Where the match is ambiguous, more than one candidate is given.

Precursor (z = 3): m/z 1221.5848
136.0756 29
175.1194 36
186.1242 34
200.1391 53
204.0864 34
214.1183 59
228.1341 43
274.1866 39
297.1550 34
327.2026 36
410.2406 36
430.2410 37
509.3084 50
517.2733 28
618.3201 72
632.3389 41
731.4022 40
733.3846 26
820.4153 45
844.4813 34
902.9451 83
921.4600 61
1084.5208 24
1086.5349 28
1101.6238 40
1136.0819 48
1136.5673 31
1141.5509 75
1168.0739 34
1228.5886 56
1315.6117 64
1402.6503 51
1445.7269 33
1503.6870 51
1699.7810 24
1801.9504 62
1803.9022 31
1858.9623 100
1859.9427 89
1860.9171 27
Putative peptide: [Carbamidomethyl]-GVLTVQSPKPEDSGLYVC[Carbamidomethyl]TATSSSGYTSTGTAEVR [uncertain, 40%]
Neutral mass: 3661.733 Da
Fragment matches: imm(Y) = 136.08 | y1 = 175.12 | a2 = 186.12 | internal VQ-CO = 200.14 | b2 = 214.12 | internal VQ = 228.13 | y2 = 274.19 | b3 = 327.20 | b4-H2O = 410.24 | b5-H2O = 509.31 | y6 = 632.34 | y7 = 733.38 | y8 = 820.42 | y9 = 921.46 | y10 = 1084.52 | y11 = 1141.55 | y12 = 1228.59 | y13 = 1315.61 | y14 = 1402.65 | y15 = 1503.69

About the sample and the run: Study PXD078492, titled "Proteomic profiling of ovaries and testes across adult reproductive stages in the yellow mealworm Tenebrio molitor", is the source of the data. The material is from Tenebrio molitor. The sample: material: ovary; time: 1 days post-eclosion. The sample was digested using trypsin. Instrument and fragmentation method: Q Exactive HF, HCD.